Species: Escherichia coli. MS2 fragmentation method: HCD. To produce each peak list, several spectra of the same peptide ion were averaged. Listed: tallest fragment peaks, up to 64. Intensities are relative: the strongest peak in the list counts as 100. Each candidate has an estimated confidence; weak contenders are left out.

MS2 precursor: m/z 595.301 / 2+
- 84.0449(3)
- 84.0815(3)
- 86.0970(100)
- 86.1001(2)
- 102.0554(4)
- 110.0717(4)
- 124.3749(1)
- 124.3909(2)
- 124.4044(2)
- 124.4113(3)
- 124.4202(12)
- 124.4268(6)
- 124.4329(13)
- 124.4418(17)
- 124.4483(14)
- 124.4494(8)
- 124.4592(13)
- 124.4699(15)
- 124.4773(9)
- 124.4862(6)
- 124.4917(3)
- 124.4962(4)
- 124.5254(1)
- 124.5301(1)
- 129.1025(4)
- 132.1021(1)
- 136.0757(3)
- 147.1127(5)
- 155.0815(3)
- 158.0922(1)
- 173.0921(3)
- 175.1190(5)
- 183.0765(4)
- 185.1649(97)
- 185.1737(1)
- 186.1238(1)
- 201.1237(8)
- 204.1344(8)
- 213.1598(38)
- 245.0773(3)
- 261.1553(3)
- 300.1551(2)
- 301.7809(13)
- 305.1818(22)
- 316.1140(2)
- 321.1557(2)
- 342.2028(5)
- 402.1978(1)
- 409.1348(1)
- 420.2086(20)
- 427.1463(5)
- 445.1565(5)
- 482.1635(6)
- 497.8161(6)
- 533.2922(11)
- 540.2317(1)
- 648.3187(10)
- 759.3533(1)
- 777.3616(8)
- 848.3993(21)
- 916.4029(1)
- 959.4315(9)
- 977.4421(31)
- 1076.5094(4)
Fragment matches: 84.0449 [imm E-H2O], 84.0815 [imm K-NH3], 86.0970 [imm L/I], 102.0554 [imm E], 129.1025 [y1-H2O], 147.1127 [y1], 185.1649 [a2], 186.1238 [y2-H2O], 204.1344 [y2], 213.1598 [b2], 245.0773 [int ED], 300.1551 [int VEA], 305.1818 [y3], 316.1140 [int AED], 342.2028 [b3], 402.1978 [y4-H2O], 420.2086 [y4], 445.1565 [int EAED], 533.2922 [y5], 648.3187 [y6], 759.3533 [y7-H2O], 777.3616 [y7], 848.3993 [y8], 959.4315 [y9-H2O], 977.4421 [y9], 1076.5094 [y10]
Peptide: IVEAEDIDTGK (confidence 0.99)
Modified residues: none; Backbone bonds with an ion: 10 of 10; Source protein: Aerobic glycerol-3-phosphate dehydrogenase (glpD, P13035); Residues: 183-193; Protein's organism: Escherichia coli; Order not fixed by the main ion series: none